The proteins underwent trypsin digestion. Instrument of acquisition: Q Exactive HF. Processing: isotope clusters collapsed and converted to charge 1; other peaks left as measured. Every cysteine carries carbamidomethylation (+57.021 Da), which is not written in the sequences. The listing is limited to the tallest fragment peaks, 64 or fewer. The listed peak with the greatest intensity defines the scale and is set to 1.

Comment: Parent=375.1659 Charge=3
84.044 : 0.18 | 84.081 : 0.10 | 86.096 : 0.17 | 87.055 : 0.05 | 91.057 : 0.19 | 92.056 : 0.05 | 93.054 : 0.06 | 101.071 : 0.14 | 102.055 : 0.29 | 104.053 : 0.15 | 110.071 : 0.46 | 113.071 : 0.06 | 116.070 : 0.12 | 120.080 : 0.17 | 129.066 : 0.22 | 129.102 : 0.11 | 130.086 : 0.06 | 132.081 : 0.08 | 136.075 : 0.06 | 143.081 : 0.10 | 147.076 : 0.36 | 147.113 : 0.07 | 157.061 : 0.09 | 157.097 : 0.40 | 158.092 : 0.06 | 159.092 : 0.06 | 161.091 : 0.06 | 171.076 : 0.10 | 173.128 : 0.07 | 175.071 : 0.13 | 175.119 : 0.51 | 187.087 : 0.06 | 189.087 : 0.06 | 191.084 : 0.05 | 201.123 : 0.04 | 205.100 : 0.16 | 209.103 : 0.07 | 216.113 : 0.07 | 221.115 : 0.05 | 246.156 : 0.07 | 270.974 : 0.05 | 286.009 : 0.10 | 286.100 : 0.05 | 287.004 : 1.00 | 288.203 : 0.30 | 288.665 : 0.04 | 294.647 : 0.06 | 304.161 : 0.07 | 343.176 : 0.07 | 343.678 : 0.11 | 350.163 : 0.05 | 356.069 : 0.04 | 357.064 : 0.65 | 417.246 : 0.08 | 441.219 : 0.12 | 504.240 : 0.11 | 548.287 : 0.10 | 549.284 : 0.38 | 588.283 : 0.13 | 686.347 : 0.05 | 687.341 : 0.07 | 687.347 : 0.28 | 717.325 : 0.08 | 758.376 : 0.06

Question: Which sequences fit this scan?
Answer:
- TMSSEFHER (confident, 99%)

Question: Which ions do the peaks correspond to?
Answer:
ion	m/z
y1	175.119
y2	304.161
y3	441.219
y3^2	221.115
y4	588.283
y4^2	294.647
y5	717.325
y1-NH3	158.092
y5-H2O^2	350.163
a2	205.100
immonium E-H2O	84.044
immonium E	102.055
immonium M	104.053
immonium H	110.071
immonium F	120.080

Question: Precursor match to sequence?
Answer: Referenced to the computed m/z of 375.1661, the error is -0.5 ppm.

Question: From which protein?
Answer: Coiled-coil domain-containing protein 39 (Ccdc39, Q9D5Y1), residues 623 to 631.

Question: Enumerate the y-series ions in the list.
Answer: y1, y2, y3, y4 and y5.